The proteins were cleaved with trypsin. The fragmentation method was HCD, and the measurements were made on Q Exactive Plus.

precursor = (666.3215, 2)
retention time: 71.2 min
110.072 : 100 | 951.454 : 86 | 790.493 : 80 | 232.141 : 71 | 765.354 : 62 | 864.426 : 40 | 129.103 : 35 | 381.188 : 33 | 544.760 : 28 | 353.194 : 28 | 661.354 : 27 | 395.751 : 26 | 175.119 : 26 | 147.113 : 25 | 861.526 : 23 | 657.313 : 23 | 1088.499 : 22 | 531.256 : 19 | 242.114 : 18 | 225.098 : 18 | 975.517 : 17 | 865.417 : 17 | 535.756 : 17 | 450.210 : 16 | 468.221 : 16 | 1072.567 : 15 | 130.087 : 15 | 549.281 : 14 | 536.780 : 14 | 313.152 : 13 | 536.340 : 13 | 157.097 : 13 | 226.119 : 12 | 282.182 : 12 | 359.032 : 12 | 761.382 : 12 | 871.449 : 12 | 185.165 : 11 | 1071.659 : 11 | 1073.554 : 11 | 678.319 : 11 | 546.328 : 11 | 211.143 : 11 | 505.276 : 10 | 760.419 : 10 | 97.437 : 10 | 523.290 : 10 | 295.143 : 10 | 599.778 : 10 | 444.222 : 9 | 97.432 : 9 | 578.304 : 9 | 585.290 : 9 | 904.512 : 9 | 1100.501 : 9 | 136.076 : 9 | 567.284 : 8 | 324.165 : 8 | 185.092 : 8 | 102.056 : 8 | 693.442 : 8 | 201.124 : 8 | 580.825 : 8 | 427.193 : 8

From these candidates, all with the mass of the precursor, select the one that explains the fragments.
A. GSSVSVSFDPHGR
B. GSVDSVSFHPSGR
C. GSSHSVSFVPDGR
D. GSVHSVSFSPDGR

D, GSVHSVSFSPDGR.

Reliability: 99%
Fragment ions: 175.119: y1 | 232.141: y2 | 444.222: y4 | 531.256: y5 | 678.319: y6 | 765.354: y7 | 864.426: y8 | 951.454: y9 | 1088.499: y10 | 544.760: y10++ | 381.188: b4 | 468.221: b5 | 567.284: b6 | 1100.501: b11 | 427.193: y4-NH3 | 535.756: y10-H2O++ | 585.290: y11-H2O++ | 226.119: b3-H2O | 450.210: b5-H2O | 549.281: b6-H2O | 353.194: a4 | 657.313: prec-H2O++ | 157.097: internal SP-CO | 185.092: internal SP | 225.098: internal HS | 324.165: internal SVH | 110.072: Imm-H